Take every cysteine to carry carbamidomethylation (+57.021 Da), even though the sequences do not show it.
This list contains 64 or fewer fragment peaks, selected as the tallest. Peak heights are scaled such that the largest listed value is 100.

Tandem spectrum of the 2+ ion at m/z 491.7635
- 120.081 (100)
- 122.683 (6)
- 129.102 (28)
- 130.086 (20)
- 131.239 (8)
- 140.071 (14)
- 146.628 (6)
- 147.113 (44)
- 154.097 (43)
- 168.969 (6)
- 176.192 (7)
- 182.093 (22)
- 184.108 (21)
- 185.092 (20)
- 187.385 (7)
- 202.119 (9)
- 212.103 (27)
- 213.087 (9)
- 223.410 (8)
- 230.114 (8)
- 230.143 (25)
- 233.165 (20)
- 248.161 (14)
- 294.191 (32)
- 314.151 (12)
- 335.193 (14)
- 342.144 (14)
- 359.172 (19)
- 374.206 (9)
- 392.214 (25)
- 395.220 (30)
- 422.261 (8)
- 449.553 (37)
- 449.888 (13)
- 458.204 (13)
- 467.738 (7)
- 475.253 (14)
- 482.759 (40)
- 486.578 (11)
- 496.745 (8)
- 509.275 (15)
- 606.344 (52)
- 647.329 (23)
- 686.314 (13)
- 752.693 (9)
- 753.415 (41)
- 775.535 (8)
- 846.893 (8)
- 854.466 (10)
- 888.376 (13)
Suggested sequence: QTFITGSTK, very strong
Theoretical neutral mass: 981.5131 Da
Error: -0.7 ppm
Matched intensity: 50%
Bonds covered: 7 of 8
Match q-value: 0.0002
Protein: Uncharacterized protein LOC113498285 (LOC113498285, A0A7E5W162)
Position in protein: 88-96
Precursor neutral mass: 981.512 Da
Peak annotations: 120.08 = Imm-F, 129.10 = y1-H2O, 130.09 = y1-NH3, 147.11 = y1, 202.12 = a2, 212.10 = b2-H2O, 213.09 = b2-NH3, 230.11 = b2, 248.16 = y2, 335.19 = y3, 359.17 = b3-H2O, 374.21 = y4-H2O, 392.21 = y4, 475.25 = y5-H2O, 482.76 = precursor-H2O(2+), 606.34 = y6, 753.42 = y7, 854.47 = y8

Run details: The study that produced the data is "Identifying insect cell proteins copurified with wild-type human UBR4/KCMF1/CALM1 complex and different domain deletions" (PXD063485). Origin (species): Trichoplusia ni. Conditions of this sample: strain: High Five cells; material: purified recombinant human UBR4/KCMF1/CALM1 complex with copurified insect proteins; extract: HisTrap affinity and size-exclusion purification. enzyme=trypsin. The spectra come from Orbitrap Exploris 480, and fragmentation was by HCD.